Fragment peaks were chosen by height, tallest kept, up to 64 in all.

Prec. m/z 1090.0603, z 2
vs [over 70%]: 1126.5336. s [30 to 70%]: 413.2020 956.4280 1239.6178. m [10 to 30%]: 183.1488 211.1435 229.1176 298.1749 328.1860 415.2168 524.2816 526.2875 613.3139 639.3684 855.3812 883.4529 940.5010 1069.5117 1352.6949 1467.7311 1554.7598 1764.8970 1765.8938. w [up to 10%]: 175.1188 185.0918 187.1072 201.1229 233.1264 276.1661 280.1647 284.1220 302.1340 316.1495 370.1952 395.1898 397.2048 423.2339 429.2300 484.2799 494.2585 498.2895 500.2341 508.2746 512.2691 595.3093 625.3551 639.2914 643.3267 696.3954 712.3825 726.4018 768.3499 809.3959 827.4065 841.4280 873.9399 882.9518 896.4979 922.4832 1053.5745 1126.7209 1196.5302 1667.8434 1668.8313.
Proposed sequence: LDVSPISDIIGITSEDTFTR (near certain)
Modifications: none; Chemical formula: C95H155N23O35; Intensity explained: 90%; Backbone bonds with an ion: 17 of 19; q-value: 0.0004; Source protein: Electron transfer flavoprotein subunit alpha (TRIADDRAFT_63743, B3RRS3); Location: 134-153; Neutral mass: 2178.106 Da
Peak labels:
* 175.1188 = y1
* 183.1488 = internal PI-28
* 185.0918 = internal SP
* 187.1072 = internal VS
* 201.1229 = a2
* 211.1435 = internal PI
* 229.1176 = b2
* 276.1661 = y2
* 280.1647 = internal SPI-18
* 284.1220 = internal DVS-18
* 298.1749 = internal SPI
* 302.1340 = internal DVS
* 316.1495 = internal ISD
* 328.1860 = b3
* 397.2048 = b4-18
* 413.2020 = internal PISD
* 415.2168 = b4
* 423.2339 = y3
* 429.2300 = internal ISDI
* 494.2585 = b5-18
* 512.2691 = b5
* 524.2816 = y4
* 526.2875 = internal PISDI
* 625.3551 = b6
* 639.3684 = internal PISDII
* 712.3825 = b7
* 768.3499 = y6
* 809.3959 = b8-18
* 827.4065 = b8
* 855.3812 = y7
* 873.9399 = y16-18^2+
* 882.9518 = y16^2+
* 883.4529 = y16^2+ isotope
* 922.4832 = b9-18
* 940.5010 = b9
* 956.4280 = y8
* 1053.5745 = b10
* 1069.5117 = y9
* 1126.5336 = y10
* 1239.6178 = y11
* 1352.6949 = y12
* 1467.7311 = y13
* 1554.7598 = y14
* 1667.8434 = y15
* 1764.8970 = y16
* 1765.8938 = y16 isotope

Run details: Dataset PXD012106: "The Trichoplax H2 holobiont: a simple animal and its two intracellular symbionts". Sample: Trichoplax sp. H2. Sample details: material: whole animals. Digestion of the proteins employed trypsin. Mass spectrometer: Q Exactive. Fragmentation method: HCD.